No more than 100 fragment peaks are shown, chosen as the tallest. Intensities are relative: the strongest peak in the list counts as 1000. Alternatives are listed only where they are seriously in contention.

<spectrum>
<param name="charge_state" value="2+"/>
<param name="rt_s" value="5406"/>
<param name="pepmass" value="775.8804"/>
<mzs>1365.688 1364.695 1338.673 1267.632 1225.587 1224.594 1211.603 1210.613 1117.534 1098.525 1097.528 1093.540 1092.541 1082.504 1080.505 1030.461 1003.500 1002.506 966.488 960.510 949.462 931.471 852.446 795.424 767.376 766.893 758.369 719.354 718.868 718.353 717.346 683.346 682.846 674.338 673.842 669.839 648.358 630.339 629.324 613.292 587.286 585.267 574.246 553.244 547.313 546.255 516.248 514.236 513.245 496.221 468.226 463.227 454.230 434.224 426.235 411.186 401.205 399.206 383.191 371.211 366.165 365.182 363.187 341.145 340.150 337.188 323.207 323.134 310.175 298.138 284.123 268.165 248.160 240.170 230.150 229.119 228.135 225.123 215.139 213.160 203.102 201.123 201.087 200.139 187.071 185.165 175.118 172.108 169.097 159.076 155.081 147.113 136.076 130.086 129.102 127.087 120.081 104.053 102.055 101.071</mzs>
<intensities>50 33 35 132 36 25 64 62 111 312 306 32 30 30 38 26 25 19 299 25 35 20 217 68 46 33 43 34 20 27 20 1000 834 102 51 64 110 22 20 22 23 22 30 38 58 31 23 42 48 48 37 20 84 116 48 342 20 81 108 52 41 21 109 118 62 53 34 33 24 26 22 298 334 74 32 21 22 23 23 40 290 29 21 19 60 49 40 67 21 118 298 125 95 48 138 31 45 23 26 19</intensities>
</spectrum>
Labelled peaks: 147.11 is y1 +K, 248.16 is y2 +T, 363.19 is y3 +D, 434.22 is y4 +A, 547.31 is y5 +L, 648.36 is y6 +T, 795.42 is y7 +F, 852.45 is y8 +G, 966.49 is y9 +N, 1097.53 is y10 +M, 1210.61 is y11 +L, 1267.63 is y12 +G, 1364.70 is y13 +P, 682.85 is y13^2+, 187.07 is b2 +DA, 284.12 is b3 +P, 341.15 is b4 +G, 454.23 is b5 +L, 585.27 is b6 +M, 1117.53 is b11, 129.10 is y1-18, 130.09 is y1-17, 230.15 is y2-18, 630.34 is y6-18, 949.46 is y9-17, 1080.51 is y10-17, 673.84 is y13-18^2+, 674.34 is y13-17^2+, 323.13 is b4-18, 159.08 is a2, 426.24 is a5, 127.09 is internal PG-28, 155.08 is internal PG, 169.10 is internal AP, 215.14 is internal TL, 268.17 is internal PGL, 399.21 is internal PGLM, 401.21 is internal TLAD, 513.25 is internal PGLMN, 104.05 is imm M, 120.08 is imm F, 683.35 is y13^2+ isotope, 1098.53 is y10 isotope, 1365.69 is y13 isotope
Rank 1: DAPGLMNGFTLADTK
Match confidence: confident, 99%
Formula: C67H107N17O23S; Share of listed intensity explained: 70%; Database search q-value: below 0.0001; Stretches of unproven order: D1-A2

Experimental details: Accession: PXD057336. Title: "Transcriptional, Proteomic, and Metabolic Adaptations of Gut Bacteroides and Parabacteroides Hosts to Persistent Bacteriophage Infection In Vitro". The study asks how gut Bacteroides and Parabacteroides hosts adapt to persistent phage infection (crAss-like and other phages), allowing phage and host to coexist. Four phage-host pairs were serially co-cultured with phage, or without phage as controls, for 5 days in FAB medium, with 4 biological replicates each. Cell pellets and culture supernatants were collected at mid-log phase on day 5 for proteomics. The digest was prepared with trypsin. Fragmentation: HCD; instrument: Orbitrap Exploris 480.